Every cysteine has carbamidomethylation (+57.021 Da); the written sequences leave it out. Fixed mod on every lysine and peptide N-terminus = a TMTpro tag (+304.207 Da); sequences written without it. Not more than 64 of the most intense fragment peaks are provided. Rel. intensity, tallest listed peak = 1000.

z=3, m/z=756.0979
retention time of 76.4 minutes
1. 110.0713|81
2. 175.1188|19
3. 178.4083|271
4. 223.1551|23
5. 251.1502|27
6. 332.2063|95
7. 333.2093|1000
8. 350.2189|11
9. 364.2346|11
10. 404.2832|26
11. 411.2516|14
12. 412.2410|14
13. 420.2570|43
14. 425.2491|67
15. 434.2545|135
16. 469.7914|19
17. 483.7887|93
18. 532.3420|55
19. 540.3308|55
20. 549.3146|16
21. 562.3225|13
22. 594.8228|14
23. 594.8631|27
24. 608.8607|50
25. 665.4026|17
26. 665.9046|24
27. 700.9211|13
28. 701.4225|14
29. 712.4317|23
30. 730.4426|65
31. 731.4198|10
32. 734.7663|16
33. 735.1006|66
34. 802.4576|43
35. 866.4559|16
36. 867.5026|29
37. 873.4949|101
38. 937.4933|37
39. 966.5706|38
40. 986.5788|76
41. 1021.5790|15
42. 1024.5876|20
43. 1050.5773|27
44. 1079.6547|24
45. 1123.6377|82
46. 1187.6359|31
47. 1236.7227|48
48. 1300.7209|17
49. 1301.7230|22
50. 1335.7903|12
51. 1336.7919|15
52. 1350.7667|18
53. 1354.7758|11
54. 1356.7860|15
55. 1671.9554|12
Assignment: VQPTHVIHLAAM[Oxidation]VGGLFR
Match probability: 0.99
Theoretical neutral mass: 2265.2741 Da | Precursor mass error: -1.0 ppm | Matched intensity: 45% | Backbone bonds with an ion: 11 of 17 | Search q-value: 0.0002 | Taxon: Homo sapiens | Order taken from the database: P3-T4, A11-V13, G14-F17
Peaks accounted for:
- 175.1188: y1 +R
- 549.3146: y5
- 866.4559: y8 +AM[Oxidation]V
- 937.4933: y9 +A
- 1050.5773: y10 +L
- 1187.6359: y11 +H
- 1300.7209: y12 +I
- 404.2832: b1 +V
- 532.3420: b2 +Q
- 730.4426: b4 +PT
- 867.5026: b5 +H
- 434.2545: b5^2
- 966.5706: b6 +V
- 483.7887: b6^2
- 1079.6547: b7 +I
- 540.3308: b7^2
- 608.8607: b8^2 +H
- 665.4026: b9^2 +L
- 700.9211: b10^2 +A
- 731.4198: y7-CH4SO
- 802.4576: y8-CH4SO
- 873.4949: y9-CH4SO
- 986.5788: y10-CH4SO
- 1123.6377: y11-CH4SO
- 1236.7227: y12-CH4SO
- 1335.7903: y13-CH4SO
- 712.4317: b4-H2O
- 425.2491: b5-H2O^2
- 734.7663: parent-CH4SO^3
- 350.2189: int(HVI)
- 364.2346: int(IHL)
- 110.0713: imm H
- 665.9046: b9^2+i
- 701.4225: b10^2+i
- 1301.7230: y12+i
- 1336.7919: y13-CH4SO+i

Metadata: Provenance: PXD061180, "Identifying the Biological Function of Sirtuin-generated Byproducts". This sample is of Homo sapiens origin. Recorded for this sample: strain: HCT116; material: cell lysate; extract: soluble fraction after 48-58 °C heat gradient; multiplexed treatments: water control, O-acetyl-ADP-ribose, ADP-ribose, nicotinamide, NAD, AMP (1 mM each). Cleaved with trypsin. The fragmentation method was HCD, and the measurements were made on Orbitrap Fusion Lumos.